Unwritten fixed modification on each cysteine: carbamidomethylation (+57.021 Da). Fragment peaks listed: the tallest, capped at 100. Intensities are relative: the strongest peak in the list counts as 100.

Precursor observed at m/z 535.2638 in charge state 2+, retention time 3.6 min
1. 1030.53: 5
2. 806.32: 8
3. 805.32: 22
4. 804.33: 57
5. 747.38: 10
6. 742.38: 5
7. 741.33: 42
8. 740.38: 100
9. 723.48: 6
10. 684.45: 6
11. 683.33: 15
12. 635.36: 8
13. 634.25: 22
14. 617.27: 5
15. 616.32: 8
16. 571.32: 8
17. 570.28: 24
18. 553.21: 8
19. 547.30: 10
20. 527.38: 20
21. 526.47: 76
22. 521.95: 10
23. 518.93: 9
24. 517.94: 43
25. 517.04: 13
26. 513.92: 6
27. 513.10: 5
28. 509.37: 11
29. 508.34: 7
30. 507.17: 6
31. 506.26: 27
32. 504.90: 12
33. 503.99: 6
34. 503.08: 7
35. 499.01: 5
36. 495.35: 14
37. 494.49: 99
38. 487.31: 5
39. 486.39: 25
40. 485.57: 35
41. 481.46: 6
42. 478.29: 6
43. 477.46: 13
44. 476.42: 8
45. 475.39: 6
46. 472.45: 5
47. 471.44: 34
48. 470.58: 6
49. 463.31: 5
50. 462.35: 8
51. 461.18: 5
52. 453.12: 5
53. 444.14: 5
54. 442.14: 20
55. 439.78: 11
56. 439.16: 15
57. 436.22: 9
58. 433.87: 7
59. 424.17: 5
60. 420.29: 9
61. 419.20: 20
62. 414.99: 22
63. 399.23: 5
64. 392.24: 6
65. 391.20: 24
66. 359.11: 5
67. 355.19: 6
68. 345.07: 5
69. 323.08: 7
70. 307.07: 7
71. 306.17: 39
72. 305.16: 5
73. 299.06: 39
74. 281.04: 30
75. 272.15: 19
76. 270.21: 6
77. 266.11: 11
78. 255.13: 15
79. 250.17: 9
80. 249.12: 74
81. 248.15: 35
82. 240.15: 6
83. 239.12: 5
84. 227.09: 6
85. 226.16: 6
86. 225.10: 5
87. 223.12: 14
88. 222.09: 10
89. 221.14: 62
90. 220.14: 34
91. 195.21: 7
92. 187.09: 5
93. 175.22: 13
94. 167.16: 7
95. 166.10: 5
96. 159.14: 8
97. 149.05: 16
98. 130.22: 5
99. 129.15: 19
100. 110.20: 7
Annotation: 110.20 [Imm-H], 175.22 [y(1)], 248.15 [b(2)-H2O], 249.12 [b(2)-NH3], 255.13 [y(2)-NH3], 266.11 [b(2)], 272.15 [y(2)], 305.16 [b(3)-H2O], 306.17 [b(3)-NH3], 323.08 [b(3)], 419.20 [y(3)], 436.22 [b(4)], 471.44 [y(8)^2], 506.26 [y(4)], 507.17 [y(4) 13C], 526.47 [parent-H2O^2], 547.30 [b(5)-NH3], 616.32 [y(5)-H2O], 634.25 [y(5)], 635.36 [y(5) 13C], 747.38 [y(6)], 804.33 [y(7)], 805.32 [y(7) 13C]
Suggested sequence: QHGLQSM[+15.9949]PR 99%
Modifications: oxidation on M7; Elemental formula: C43H72N16O14S; Precursor mass error: -0.4 ppm; Share of listed intensity explained: 33%; Bond coverage: 8 of 8; Precursor neutral mass: 1068.513 Da; Order not shown by the fragments: none

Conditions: The analysed material came from Escherichia coli. Enzyme used for proteolysis: trypsin. Acquisition: HCD on Orbitrap Fusion Lumos. Fragment masses are of low resolution, good to about 0.5 m/z.